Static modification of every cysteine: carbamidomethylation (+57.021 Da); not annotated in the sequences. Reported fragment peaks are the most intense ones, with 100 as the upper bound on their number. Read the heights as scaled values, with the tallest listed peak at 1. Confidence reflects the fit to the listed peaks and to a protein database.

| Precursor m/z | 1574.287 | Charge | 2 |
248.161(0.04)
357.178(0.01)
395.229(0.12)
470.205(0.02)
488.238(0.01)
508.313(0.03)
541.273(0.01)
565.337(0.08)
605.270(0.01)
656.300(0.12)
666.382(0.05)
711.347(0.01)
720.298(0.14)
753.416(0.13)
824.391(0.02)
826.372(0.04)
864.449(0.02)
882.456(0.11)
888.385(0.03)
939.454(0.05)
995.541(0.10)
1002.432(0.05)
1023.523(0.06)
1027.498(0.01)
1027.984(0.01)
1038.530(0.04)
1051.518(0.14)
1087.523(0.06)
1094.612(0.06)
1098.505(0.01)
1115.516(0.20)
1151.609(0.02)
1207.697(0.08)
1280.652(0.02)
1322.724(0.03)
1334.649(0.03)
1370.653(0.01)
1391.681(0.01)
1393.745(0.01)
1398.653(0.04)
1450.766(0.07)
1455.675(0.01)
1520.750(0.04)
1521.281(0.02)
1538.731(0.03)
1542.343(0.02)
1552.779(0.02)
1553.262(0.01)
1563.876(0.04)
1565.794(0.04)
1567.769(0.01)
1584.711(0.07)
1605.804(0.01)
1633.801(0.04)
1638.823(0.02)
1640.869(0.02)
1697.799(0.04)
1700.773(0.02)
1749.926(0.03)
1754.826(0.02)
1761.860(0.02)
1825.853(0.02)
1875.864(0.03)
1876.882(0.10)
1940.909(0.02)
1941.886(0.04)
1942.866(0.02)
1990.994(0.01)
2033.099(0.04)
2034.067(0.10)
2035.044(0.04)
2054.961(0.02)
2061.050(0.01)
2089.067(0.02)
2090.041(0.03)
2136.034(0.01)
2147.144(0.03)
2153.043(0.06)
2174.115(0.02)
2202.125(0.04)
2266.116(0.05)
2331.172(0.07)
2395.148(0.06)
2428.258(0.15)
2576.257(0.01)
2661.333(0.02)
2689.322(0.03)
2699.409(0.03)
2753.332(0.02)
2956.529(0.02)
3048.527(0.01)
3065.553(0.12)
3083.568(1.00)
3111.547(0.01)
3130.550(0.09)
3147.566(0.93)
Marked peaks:
m/z 248.161: y2
m/z 395.229: y3
m/z 508.313: y4
m/z 565.337: y5
m/z 666.382: y6
m/z 753.416: y7
m/z 882.456: y8
m/z 995.541: y9
m/z 1094.612: y10
m/z 1207.697: y11
m/z 1322.724: y12
m/z 1393.745: y13
m/z 1450.766: y14
m/z 1563.876: y15
m/z 1749.926: y17
m/z 2428.258: y23
m/z 2699.409: y25
m/z 605.270: b5
m/z 720.298: b6
m/z 888.385: b8
m/z 1002.432: b9
m/z 1115.516: b10
m/z 1398.653: b12
m/z 1455.675: b13
m/z 1584.711: b14
m/z 1697.799: b15
m/z 1754.826: b16
m/z 1825.853: b17
m/z 1027.498: b19(2+)
m/z 2153.043: b20
m/z 2266.116: b21
m/z 2395.148: b22
m/z 2753.332: b26
m/z 864.449: y8-18
m/z 541.273: b5-64
m/z 656.300: b6-64
m/z 824.391: b8-64
m/z 1051.518: b10-64
m/z 1334.649: b12-64
m/z 1391.681: b13-64
m/z 1633.801: b15-64
m/z 1761.860: b17-64
m/z 1876.882: b18-64
m/z 2136.034: b20-17
m/z 2202.125: b21-64
m/z 2331.172: b22-64
m/z 2576.257: b25-64
m/z 1087.523: a10
m/z 1370.653: a12
m/z 3147.566: prec
m/z 357.178: int. GELG
m/z 470.205: int. PWGE
Assignment: TM(ox)AERDPANLPWGELGADIVIESTGIFTK (confident)
Calculated monoisotopic mass: 3146.5594 Da; Cleavages seen: 22 of 28; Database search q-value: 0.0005; Protein match: Glyceraldehyde-3-phosphate dehydrogenase 2 (gap2, A0ABY3Z951); Position in protein: 75-103; Organism: Streptomyces rimosus; Neutral mass: 3146.559 Da; Residues the ladder does not order: T1-E4, P7-A8, P11-W12, T28-K29

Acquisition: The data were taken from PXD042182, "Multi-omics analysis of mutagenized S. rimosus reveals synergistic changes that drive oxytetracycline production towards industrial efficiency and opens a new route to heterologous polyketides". Organism(s): Streptomyces rimosus subsp. rimosus. Sample details: material: cells. Proteolysis was carried out with trypsin. Spectrometer: Q Exactive HF. Fragment peaks have been charge-reduced to 1+ wherever their charge could be determined.